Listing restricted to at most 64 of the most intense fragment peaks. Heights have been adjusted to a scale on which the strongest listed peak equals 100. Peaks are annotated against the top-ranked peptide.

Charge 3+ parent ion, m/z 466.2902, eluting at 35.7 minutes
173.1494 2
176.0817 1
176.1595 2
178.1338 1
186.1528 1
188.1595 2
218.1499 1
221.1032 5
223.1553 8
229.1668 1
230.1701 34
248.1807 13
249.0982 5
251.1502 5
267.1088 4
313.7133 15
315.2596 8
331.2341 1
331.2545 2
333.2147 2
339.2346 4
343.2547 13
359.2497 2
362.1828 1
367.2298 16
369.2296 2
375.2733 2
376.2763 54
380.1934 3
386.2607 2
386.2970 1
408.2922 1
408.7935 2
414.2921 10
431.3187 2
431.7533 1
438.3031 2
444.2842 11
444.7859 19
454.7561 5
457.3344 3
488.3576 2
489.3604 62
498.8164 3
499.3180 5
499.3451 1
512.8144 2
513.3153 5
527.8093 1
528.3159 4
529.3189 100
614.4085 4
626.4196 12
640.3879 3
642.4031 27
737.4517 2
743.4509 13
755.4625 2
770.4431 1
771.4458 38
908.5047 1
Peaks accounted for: 376.2763 -> y1 +K[TMT6plex], 489.3604 -> y2 +L, 626.4196 -> y3 +H, 313.7133 -> y3++, 755.4625 -> y4 +E, 527.8093 -> y7++ +ADL, 343.2547 -> b1 +[TMT6plex]-I, 414.2921 -> b2 +A, 529.3189 -> b3 +D, 642.4031 -> b4 +L, 771.4458 -> b5 +E, 908.5047 -> b6 +H, 454.7561 -> b6++, 359.2497 -> y1-NH3, 737.4517 -> y4-H2O, 369.2296 -> y4-H2O++, 315.2596 -> a1, 386.2970 -> a2, 614.4085 -> a4, 743.4509 -> a5, 223.1553 -> int HL-CO, 249.0982 -> int EH-H2O, 251.1502 -> int HL, 267.1088 -> int EH, 362.1828 -> int LEH-H2O, 380.1934 -> int LEH, 230.1701 -> cleaved tag
Best candidate: [TMT6plex]-IADLEHLK[TMT6plex], 99%
Mods: a TMT 6/10/11-plex tag on the N-terminus and a TMT 6/10/11-plex tag on K8
Calculated monoisotopic mass: 1395.8491 Da
Protein match: Golgin B1 (Golgb1, G3V6A8)
Location: 1359-1366
Measured neutral mass: 1395.849 Da
Order not fixed by the main ion series: none

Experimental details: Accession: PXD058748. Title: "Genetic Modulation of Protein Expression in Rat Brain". Taxonomy: Rattus norvegicus. Sample details: material: whole brain. The protease used was trypsin. Which instrument and fragmentation? Orbitrap Fusion and HCD.